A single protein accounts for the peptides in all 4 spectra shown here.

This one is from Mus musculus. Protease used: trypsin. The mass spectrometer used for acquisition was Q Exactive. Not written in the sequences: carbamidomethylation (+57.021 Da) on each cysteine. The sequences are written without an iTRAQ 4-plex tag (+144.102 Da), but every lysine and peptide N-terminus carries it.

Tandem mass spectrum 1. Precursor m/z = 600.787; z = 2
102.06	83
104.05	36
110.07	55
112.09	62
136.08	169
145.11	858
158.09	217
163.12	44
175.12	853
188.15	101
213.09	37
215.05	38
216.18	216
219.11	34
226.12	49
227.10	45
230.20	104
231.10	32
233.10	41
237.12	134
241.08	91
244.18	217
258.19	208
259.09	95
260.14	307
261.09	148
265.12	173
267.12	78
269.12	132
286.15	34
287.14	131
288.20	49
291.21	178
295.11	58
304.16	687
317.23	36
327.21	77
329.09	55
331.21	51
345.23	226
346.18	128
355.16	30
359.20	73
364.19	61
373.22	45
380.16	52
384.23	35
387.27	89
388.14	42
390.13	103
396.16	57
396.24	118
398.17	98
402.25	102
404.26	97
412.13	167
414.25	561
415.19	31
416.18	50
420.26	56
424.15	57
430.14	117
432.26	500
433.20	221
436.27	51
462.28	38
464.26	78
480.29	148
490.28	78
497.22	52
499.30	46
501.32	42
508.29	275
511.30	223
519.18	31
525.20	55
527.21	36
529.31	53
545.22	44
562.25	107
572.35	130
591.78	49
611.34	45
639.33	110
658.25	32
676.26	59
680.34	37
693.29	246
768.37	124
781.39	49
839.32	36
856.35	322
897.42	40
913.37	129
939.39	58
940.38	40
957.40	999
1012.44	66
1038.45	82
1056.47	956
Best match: VTYMEEER 99%
Peak identities: 102.06 (immonium E), 104.05 (immonium M), 112.09 (immonium R-NH3), 136.08 (immonium Y), 145.11 (intact tag), 158.09 (y1-NH3), 175.12 (y1), 216.18 (a1), 231.10 (int EE-CO), 233.10 (int ME-CO), 237.12 (int TY-CO), 241.08 (int EE-H2O), 244.18 (b1), 259.09 (int EE), 261.09 (int ME), 265.12 (int TY), 267.12 (int YM-CO), 286.15 (y2-H2O), 287.14 (y2-NH3), 295.11 (int YM), 304.16 (y2), 317.23 (a2), 327.21 (b2-H2O), 345.23 (b2), 388.14 (int EEE), 390.13 (int MEE), 396.16 (int TYM), 415.19 (y3-H2O), 416.18 (y3-NH3), 424.15 (int YME), 433.20 (y3), 480.29 (a3), 490.28 (b3-H2O), 508.29 (b3), 519.18 (int MEEE), 525.20 (int TYME), 545.22 (y4-NH3), 562.25 (y4), 591.78 (precursor-H2O++), 611.34 (a4), 639.33 (b4), 676.26 (y5-NH3), 693.29 (y5), 768.37 (b5), 839.32 (y6-NH3), 856.35 (y6), 897.42 (b6), 939.39 (y7-H2O), 957.40 (y7)

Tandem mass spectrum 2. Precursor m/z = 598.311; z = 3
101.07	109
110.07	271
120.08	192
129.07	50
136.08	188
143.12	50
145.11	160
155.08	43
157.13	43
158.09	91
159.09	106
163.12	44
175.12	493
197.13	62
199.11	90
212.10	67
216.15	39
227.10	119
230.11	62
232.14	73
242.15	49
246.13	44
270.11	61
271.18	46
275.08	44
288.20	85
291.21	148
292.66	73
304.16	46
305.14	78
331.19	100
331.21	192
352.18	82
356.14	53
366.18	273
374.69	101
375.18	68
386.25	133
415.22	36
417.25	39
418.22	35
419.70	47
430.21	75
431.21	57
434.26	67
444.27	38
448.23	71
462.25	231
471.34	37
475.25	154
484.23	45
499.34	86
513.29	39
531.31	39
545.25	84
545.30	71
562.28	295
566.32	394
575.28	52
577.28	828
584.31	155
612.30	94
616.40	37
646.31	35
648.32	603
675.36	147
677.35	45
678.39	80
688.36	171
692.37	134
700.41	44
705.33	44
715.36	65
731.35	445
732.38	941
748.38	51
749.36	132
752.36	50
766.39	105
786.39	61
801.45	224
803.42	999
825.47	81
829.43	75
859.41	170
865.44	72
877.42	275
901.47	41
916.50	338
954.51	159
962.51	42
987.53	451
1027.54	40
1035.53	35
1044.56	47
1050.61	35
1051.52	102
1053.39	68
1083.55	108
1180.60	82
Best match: SVMDATQIAGLNCLR 99%
Peak identities: 101.07 (immonium Q), 129.07 (int AG), 145.11 (intact tag), 158.09 (y1-NH3), 175.12 (y1), 212.10 (int TQ-H2O), 230.11 (int TQ), 232.14 (b1), 242.15 (int QI), 271.18 (y2-NH3), 275.08 (int NC), 288.20 (y2), 331.21 (b2), 431.21 (y3-NH3), 434.26 (a3), 448.23 (y3), 462.25 (b3), 545.25 (y4-NH3), 562.28 (y4), 577.28 (b4), 648.32 (b5), 675.36 (y5), 715.36 (y6-NH3), 731.35 (b6-H2O), 732.38 (y6), 749.36 (b6), 786.39 (y7-NH3), 803.42 (y7), 859.41 (b7-H2O), 877.42 (b7), 916.50 (y8), 1027.54 (y9-NH3), 1044.56 (y9)

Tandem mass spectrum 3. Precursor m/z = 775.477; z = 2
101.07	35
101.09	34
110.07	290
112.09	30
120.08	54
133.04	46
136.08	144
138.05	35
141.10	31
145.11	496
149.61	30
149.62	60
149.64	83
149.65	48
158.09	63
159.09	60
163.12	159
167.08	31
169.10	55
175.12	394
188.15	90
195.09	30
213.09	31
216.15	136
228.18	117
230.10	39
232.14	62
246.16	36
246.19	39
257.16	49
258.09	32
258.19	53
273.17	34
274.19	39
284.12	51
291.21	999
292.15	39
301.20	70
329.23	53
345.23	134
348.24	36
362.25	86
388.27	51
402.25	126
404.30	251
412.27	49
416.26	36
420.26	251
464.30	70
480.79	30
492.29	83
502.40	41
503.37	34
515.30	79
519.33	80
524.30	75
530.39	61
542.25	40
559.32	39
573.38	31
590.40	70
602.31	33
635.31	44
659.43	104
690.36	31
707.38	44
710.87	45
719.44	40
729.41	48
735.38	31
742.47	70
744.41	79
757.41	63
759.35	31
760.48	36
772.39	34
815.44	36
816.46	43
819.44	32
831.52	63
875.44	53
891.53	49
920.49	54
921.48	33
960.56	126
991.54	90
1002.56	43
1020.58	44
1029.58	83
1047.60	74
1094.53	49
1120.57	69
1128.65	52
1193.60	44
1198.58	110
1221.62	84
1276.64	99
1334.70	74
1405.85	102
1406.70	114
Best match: LKETAESVLK 99%
Peak identities: 145.11 (intact tag), 258.19 (b1), 274.19 (y1-NH3), 291.21 (y1), 404.30 (y2), 416.26 (b5++), 480.79 (b6++), 502.40 (a2), 503.37 (y3), 515.30 (b7-H2O++), 524.30 (b7++), 530.39 (b2), 573.38 (y4-NH3), 590.40 (y4), 659.43 (b3), 719.44 (y5), 742.47 (b4-H2O), 760.48 (b4), 831.52 (b5), 891.53 (y7), 960.56 (b6), 1002.56 (y8-H2O), 1020.58 (y8), 1029.58 (b7-H2O), 1047.60 (b7), 1128.65 (b8-H2O)

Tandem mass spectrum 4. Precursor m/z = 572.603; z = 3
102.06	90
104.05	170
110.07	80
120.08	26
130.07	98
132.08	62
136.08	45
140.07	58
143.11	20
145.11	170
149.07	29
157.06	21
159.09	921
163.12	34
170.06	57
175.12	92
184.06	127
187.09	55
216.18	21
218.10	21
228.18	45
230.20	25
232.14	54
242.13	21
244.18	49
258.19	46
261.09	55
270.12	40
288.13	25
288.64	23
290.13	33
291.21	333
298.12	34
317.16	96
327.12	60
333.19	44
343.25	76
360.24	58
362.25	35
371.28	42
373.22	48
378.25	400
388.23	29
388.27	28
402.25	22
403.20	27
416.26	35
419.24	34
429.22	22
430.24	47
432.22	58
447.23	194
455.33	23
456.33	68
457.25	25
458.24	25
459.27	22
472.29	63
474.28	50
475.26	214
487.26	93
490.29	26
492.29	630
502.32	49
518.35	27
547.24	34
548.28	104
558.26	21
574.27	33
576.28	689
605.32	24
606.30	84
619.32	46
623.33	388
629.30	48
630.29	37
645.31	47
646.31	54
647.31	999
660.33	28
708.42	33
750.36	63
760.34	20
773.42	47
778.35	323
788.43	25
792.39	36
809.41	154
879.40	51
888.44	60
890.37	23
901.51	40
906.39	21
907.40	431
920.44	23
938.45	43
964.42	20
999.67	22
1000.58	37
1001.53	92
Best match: STNEAMEWMNSK 99%
Peak identities: 102.06 (immonium E), 104.05 (immonium M), 145.11 (intact tag), 159.09 (immonium W), 232.14 (b1), 261.09 (int ME), 291.21 (y1), 333.19 (b2), 360.24 (y2-H2O), 378.25 (y2), 419.24 (a3), 429.22 (b3-H2O), 447.23 (b3), 474.28 (y3-H2O), 475.26 (y3-NH3), 492.29 (y3), 548.28 (a4), 558.26 (b4-H2O), 576.28 (b4), 605.32 (y4-H2O), 606.30 (y4-NH3), 619.32 (a5), 623.33 (y4), 629.30 (b5-H2O), 630.29 (b5-NH3), 647.31 (b5), 750.36 (a6), 760.34 (b6-H2O), 778.35 (b6), 792.39 (y5-NH3), 809.41 (y5), 879.40 (a7), 890.37 (b7-NH3), 907.40 (b7), 920.44 (y6-H2O), 938.45 (y6)

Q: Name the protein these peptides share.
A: Heat shock 70 kDa protein 4 (Hspa4, Q61316).

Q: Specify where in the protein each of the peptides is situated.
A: VTYMEEER (103-110), LKETAESVLK (125-134), SVMDATQIAGLNCLR (155-169), STNEAMEWMNSK (738-749).

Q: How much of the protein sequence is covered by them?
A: 45/841 residues (5%).